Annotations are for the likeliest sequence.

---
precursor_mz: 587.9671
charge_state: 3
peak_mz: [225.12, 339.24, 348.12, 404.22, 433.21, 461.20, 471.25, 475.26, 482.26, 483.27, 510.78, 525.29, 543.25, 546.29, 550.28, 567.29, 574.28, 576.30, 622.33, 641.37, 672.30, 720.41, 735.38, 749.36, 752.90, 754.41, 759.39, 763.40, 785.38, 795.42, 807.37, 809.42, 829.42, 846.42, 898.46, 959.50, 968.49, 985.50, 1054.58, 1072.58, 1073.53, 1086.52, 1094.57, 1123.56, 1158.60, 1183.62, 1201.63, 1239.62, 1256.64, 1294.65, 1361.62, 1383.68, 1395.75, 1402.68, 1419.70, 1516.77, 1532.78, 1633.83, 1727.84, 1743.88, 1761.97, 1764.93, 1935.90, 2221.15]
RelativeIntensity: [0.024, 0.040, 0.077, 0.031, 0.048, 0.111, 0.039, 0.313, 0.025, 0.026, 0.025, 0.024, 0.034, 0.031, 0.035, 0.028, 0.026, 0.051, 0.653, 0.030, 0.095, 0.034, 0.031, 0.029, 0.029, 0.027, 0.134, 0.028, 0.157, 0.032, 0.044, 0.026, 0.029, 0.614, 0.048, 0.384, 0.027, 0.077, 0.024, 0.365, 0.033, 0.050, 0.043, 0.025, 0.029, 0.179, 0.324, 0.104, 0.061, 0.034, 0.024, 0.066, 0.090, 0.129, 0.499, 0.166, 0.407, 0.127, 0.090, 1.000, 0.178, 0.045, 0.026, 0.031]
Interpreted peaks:
348.12 W(diox)E internal
404.22 y3
433.21 TLW(diox) internal
461.20 LW(diox)E internal
471.25 y8-H2O 2+
475.26 y4
543.25 b4-H2O
574.28 LW(diox)EL internal
622.33 y5
672.30 b5-H2O
759.39 y6
785.38 b6-H2O
846.42 y7
898.46 b7-H2O
959.50 y8
985.50 b8-H2O
1054.58 y9-H2O
1072.58 y9
1183.62 y10-H2O
1201.63 y10
1402.68 y11-NH3
1419.70 y11
1532.78 y12
1633.83 y13
Assignment: QTLW(diox)ELLSHFAQTR
Posterior probability: 0.90
Modifications: dioxidation on W4
Molecular formula: C79H120N22O24
Theoretical neutral mass: 1760.8846 Da
Precursor error: -2.9 ppm
Intensity explained: 64%
From protein: Tether containing UBX domain for GLUT4 (Aspscr1, Q8VBT9)
Organism: Mus musculus
Measured neutral mass: 1760.879 Da
Stretches of unproven order: Q12-R14

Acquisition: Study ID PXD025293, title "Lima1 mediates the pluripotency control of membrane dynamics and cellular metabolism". The sample under study is from Mus musculus. Recorded for this sample: treatment: proximity-dependent biotinylation of Lima1 interactors; extract: anti-biotin antibody enrichment of biotinylated peptides. The sample was digested using trypsin. The instrument in this experiment was timsTOF Pro. These are deconvoluted peaks, so an ion of higher charge, the precursor included, can appear at its 1+ m/z.